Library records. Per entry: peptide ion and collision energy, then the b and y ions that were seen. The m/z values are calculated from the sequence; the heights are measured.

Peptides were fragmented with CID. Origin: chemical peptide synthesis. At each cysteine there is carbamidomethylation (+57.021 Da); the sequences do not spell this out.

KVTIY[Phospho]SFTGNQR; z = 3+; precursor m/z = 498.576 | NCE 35
```text
(175.12,4.0) "y1"
(209.11,1.0) "y3 2+"
(228.17,5.0) "b2"
(237.62,5.0) "y4 2+"
(288.15,44.0) "y5 2+"
(303.18,6.0) "y2"
(329.22,4.0) "b3"
(343.17,5.0) "b5 2+"
(361.68,8.0) "y6 2+"
(386.69,4.0) "b6 2+"
(405.20,6.0) "y7 2+"
(417.22,19.0) "y3"
(442.30,15.0) "b4"
(460.22,33.0) "b7 2+"
(474.24,100.0) "y4"
(510.74,69.0) "b8 2+"
(526.71,8.0) "y8 2+"
(539.25,10.0) "b9 2+"
(575.29,73.0) "y5"
(583.26,3.0) "y9 2+"
(596.28,7.0) "b10 2+"
(633.78,18.0) "y10 2+"
(660.31,5.0) "b11 2+"
(683.31,4.0) "y11 2+"
(685.33,8.0) "b5"
(722.36,3.0) "y6"
(772.36,13.0) "b6"
(809.39,1.0) "y7"
(919.43,27.0) "b7"
(1020.48,3.0) "b8"
```

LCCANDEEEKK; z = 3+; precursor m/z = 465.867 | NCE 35
```text
(147.11,2.0) "y1"
(274.12,12.0) "b2"
(275.21,9.0) "y2"
(331.67,7.0) "y5 2+"
(389.18,4.0) "y6 2+"
(404.25,3.0) "y3"
(434.15,11.0) "b3"
(446.21,22.0) "y7 2+"
(481.72,7.0) "y8 2+"
(505.19,5.0) "b4"
(533.29,6.0) "y4"
(561.74,100.0) "y9 2+"
(619.23,4.0) "b5"
(625.24,9.0) "b10 2+"
(641.76,64.0) "y10 2+"
(662.34,6.0) "y5"
(734.26,3.0) "b6"
(777.36,2.0) "y6"
(863.30,1.0) "b7"
(891.41,1.0) "y7"
```

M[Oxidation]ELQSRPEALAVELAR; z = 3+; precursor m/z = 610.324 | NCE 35
```text
(246.16,3.0) "y2"
(277.09,12.0) "b2"
(294.18,2.0) "y5 2+"
(329.70,1.0) "y6 2+"
(359.24,10.0) "y3"
(381.18,8.0) "b6 2+"
(390.17,23.0) "b3"
(488.28,26.0) "y4"
(494.23,4.0) "b8 2+"
(518.23,8.0) "b4"
(529.75,16.0) "b9 2+"
(534.81,10.0) "y10 2+"
(586.29,33.0) "b10 2+"
(587.35,45.0) "y5"
(612.86,1.0) "y11 2+"
(621.81,30.0) "b11 2+"
(656.37,32.0) "y12 2+"
(658.39,38.0) "y6"
(671.35,15.0) "b12 2+"
(720.40,57.0) "y13 2+"
(735.87,5.0) "b13 2+"
(761.36,8.0) "b6"
(771.47,8.0) "y7"
(776.94,100.0) "y14 2+"
(792.41,5.0) "b14 2+"
(827.93,2.0) "b15 2+"
(841.47,13.0) "y15 2+"
(842.51,8.0) "y8"
(1058.49,3.0) "b9"
(1068.60,7.0) "y10"
(1171.58,1.0) "b10"
(1242.61,1.0) "b11"
```

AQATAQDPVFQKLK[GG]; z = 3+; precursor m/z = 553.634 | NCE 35
```text
(200.10,13.0) "b2"
(271.14,6.0) "b3"
(372.19,2.0) "b4"
(389.23,9.0) "y5 2+"
(443.22,1.0) "b5"
(487.30,35.0) "y7 2+"
(502.33,4.0) "y3"
(544.81,4.0) "y8 2+"
(571.28,2.0) "b6"
(608.84,4.0) "y9 2+"
(630.39,5.0) "y4"
(644.36,11.0) "y10 2+"
(686.31,8.0) "b7"
(694.88,41.0) "y11 2+"
(699.87,1.0) "b13 2+"
(730.40,100.0) "y12 2+"
(777.46,14.0) "y5"
(783.36,1.0) "b8"
(882.43,3.0) "b9"
(973.58,4.0) "y7"
```

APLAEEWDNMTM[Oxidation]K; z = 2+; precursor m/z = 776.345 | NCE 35
```text
(282.18,19.0) "b3"
(294.15,9.0) "y2"
(353.22,21.0) "b4"
(395.20,24.0) "y3"
(482.26,26.0) "b5"
(526.24,17.0) "y4"
(600.24,1.0) "y9 2+"
(611.30,45.0) "b6"
(635.76,3.0) "y10 2+"
(640.28,55.0) "y5"
(692.30,13.0) "y11 2+"
(740.83,49.0) "y12 2+"
(755.31,66.0) "y6"
(797.38,18.0) "b7"
(912.41,48.0) "b8"
(941.39,100.0) "y7"
(1026.45,11.0) "b9"
(1070.43,85.0) "y8"
(1157.49,22.0) "b10"
(1199.47,73.0) "y9"
(1258.54,7.0) "b11"
(1270.51,62.0) "y10"
(1383.59,21.0) "y11"
(1405.58,10.0) "b12"
```

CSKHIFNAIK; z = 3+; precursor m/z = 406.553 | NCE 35
```text
(147.11,27.6) "y1"
(248.07,20.7) "b2"
(257.12,10.3) "b4 2+"
(260.20,3.4) "y2"
(296.68,3.4) "y5 2+"
(313.66,37.9) "b5 2+"
(331.23,6.9) "y3"
(353.22,58.6) "y6 2+"
(376.16,10.3) "b3"
(387.19,24.1) "b6 2+"
(421.75,48.3) "y7 2+"
(445.28,55.2) "y4"
(479.73,82.8) "b8 2+"
(485.80,10.3) "y8 2+"
(513.22,41.4) "b4"
(529.31,6.9) "y9 2+"
(536.27,51.7) "b9 2+"
(592.35,100.0) "y5"
(626.31,10.3) "b5"
(705.43,17.2) "y6"
(958.46,3.4) "b8"
```

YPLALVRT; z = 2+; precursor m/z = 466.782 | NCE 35
```text
(244.66,3.0) "y4 2+"
(261.12,20.0) "b2"
(276.17,6.0) "y2"
(336.72,5.0) "y6 2+"
(374.21,13.0) "b3"
(375.24,22.0) "y3"
(385.25,100.0) "y7 2+"
(407.25,32.0) "b7 2+"
(445.24,18.0) "b4"
(488.32,40.0) "y4"
(558.33,6.0) "b5"
(559.36,62.0) "y5"
(657.40,3.0) "b6"
(672.44,59.0) "y6"
(769.49,10.0) "y7"
(813.50,3.0) "b7"
```